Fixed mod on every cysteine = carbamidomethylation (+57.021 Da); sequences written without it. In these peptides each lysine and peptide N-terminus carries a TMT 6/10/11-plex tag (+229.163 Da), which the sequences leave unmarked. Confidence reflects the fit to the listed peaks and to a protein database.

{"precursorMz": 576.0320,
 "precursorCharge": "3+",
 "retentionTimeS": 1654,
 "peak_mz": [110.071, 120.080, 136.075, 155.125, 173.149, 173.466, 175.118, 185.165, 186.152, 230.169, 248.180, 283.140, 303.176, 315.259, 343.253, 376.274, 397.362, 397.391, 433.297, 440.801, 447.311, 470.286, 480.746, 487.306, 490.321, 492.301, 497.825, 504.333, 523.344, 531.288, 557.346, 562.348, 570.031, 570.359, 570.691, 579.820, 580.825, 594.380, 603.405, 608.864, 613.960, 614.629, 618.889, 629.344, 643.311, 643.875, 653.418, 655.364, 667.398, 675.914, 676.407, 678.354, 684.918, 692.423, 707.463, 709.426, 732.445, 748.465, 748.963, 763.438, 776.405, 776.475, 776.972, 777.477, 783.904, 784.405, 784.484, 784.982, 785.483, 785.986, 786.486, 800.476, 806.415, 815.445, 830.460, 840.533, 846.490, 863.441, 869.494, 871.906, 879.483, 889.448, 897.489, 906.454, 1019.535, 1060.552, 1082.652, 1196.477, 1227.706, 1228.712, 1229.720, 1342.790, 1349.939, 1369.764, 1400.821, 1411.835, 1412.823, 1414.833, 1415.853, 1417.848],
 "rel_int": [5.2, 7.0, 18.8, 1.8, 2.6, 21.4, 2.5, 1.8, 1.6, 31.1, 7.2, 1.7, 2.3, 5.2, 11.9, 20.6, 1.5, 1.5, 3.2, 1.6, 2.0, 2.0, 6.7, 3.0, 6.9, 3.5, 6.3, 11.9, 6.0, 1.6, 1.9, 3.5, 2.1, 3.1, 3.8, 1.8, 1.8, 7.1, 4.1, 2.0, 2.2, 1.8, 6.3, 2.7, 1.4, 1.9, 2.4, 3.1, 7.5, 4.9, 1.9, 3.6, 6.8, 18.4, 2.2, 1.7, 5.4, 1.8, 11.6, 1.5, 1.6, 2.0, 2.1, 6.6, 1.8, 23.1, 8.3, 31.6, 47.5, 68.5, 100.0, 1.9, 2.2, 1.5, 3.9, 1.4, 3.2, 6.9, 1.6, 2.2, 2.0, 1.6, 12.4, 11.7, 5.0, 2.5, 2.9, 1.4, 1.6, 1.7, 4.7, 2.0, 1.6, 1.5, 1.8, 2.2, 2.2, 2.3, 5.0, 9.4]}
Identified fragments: y1 +K (376.27), y3++ +FK (440.80), y4++ +N (497.83), y5++ +E (562.35), y6++ +L (618.89), y7++ +F (692.42), b1 +L (343.25), b2 +F (490.32), b3 +L (603.41), b4 +E (732.45), b5 +N (846.49), b7++ +FK (675.91), b7-NH3++ (667.40), a1 (315.26), prec-H2O+++ (570.03), prec-NH3+++ (570.36), F immonium (120.08), cleaved tag (230.17), prec-NH3+++ isotope (570.69)
Sequence: LFLENFKK (0.98)
PTMs: only the fixed ones; Precursor mass error: -3.2 ppm; Matched intensity: 21%; Bond coverage: 6 of 7; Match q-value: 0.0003

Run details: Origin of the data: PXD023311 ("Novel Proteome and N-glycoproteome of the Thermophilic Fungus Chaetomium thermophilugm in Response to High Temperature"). Sample organism: Thermochaetoides thermophila. Experimental condition: strain: CGMCC 3.17990; material: mycelium; medium: CCM medium; time: 3 days growth; temperature: 30, 50 and 55 °C mixed in one TMT set; fraction: 13. Proteolysis was carried out with trypsin. Fragmentation was carried out by HCD, with Q Exactive Plus as the instrument.